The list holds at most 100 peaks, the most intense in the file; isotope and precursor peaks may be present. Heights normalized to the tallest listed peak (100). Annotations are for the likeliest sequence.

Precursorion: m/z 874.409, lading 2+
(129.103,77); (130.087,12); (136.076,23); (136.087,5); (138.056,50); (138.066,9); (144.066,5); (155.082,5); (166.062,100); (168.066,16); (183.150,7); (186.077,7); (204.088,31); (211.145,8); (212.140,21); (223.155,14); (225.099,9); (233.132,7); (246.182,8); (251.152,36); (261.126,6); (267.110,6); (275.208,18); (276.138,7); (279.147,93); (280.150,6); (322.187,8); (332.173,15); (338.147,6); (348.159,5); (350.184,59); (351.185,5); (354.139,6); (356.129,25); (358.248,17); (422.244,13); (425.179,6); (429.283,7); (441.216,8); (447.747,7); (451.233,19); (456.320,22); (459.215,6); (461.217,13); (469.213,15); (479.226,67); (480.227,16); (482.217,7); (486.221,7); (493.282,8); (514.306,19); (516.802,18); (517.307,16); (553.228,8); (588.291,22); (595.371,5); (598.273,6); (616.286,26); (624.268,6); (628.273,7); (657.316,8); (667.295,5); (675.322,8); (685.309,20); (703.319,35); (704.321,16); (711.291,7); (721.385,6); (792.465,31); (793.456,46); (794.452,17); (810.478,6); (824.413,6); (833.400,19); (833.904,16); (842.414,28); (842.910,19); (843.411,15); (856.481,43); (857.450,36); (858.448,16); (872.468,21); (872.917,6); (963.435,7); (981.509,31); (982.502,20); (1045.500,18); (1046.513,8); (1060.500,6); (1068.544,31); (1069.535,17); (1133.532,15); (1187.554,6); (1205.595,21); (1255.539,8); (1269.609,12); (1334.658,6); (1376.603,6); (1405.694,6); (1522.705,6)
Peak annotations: 129.103 (y1-H2O); 130.087 (y1-NH3); 136.076 (imm Y); 138.066 (a1); 166.062 (b1); 251.152 (a2); 275.208 (y2); 279.147 (b2); 280.150 (b2 iso1); 322.187 (a3); 332.173 (b3-H2O); 338.147 (int AEH); 348.159 (int SPY); 350.184 (b3); 351.185 (b3 iso1); 354.139 (int EHS); 358.248 (y3-CH4SO); 422.244 (y3); 425.179 (int AEHS); 429.283 (y4-CH4SO); 451.233 (a4); 461.217 (b4-H2O); 479.226 (b4); 480.227 (b4 iso1); 482.217 (b8(2+)); 493.282 (y4); 553.228 (int PYYE); 588.291 (a5); 598.273 (b5-H2O); 616.286 (b5); 624.268 (int PYYEA); 628.273 (b10(2+)); 675.322 (a6); 685.309 (b6-H2O); 703.319 (b6); 704.321 (b6 iso1); 842.414 (parent-CH4SO(2+)); 842.910 (parent-CH4SO(2+) iso1); 843.411 (parent-CH4SO(2+) iso2); 963.435 (b8); 981.509 (y8-CH4SO); 1045.500 (y8); 1068.544 (y9-CH4SO); 1205.595 (y10-CH4SO); 1255.539 (b10); 1269.609 (y10)
Suggested sequence: (fo)-HLAEHSPYYEAM(ox)KK
Chance of being right: 90%
Explained intensity: 57%; Bonds covered: 10 of 13; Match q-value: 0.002; Protein: Heat shock protein 75 kDa, mitochondrial (TRAP1, Q12931); Observed mass: 1746.803 Da

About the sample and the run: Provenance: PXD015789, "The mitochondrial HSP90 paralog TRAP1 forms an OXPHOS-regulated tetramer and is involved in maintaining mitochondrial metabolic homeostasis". The sample is from Homo sapiens. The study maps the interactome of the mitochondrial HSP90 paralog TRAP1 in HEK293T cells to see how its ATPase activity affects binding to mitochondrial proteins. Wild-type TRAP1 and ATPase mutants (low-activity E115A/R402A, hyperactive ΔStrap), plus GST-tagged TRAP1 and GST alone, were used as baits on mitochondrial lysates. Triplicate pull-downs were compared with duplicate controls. Conditions of this sample: strain: HEK293T; material: mitochondrial lysate pull-down; treatment: bait: TRAP1 wild type. Peptides were produced with trypsin as the protease. Acquisition details: instrument Q Exactive, fragmentation HCD.